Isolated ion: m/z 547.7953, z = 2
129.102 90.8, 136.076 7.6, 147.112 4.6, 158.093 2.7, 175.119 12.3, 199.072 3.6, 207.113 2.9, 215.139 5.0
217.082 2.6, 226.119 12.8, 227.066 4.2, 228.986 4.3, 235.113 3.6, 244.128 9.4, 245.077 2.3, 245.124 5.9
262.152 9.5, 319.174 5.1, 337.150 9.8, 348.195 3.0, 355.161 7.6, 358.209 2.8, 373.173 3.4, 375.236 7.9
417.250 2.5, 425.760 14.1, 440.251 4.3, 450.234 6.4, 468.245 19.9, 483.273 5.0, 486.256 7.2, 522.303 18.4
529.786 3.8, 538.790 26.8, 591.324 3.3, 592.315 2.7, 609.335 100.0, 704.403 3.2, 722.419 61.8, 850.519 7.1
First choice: EDKLSFISR
Chance of being right: 99%
Calculated mass: 1093.5768 Da
Precursor error: -0.7 ppm
Neutral mass: 1093.576 Da
Peak assignments: 609.34 -> y5; 722.42 -> y6; 538.79 -> parent-H2O(2+); 468.25 -> b4-H2O; 522.30 -> y4; 425.76 -> y7(2+); 175.12 -> y1; 262.15 -> y2; 244.13 -> internal DK; 375.24 -> y3; 355.16 -> b3-H2O; 486.26 -> b4; 850.52 -> y7; 245.12 -> y2-NH3; 483.27 -> y8(2+); 227.07 -> b2-H2O; 373.17 -> b3; 591.32 -> y5-H2O; 704.40 -> y6-H2O; 348.20 -> internal LSF; 358.21 -> y3-NH3; 592.32 -> y5-NH3; 158.09 -> y1-NH3; 217.08 -> a2; 417.25 -> y7-NH3(2+); 245.08 -> b2

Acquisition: Experimental condition: organism: Metallosphaera javensis; material: whole cells; treatment: none (host monoculture). The protease used was trypsin. How were the spectra acquired? On Orbitrap Exploris 480, using HCD.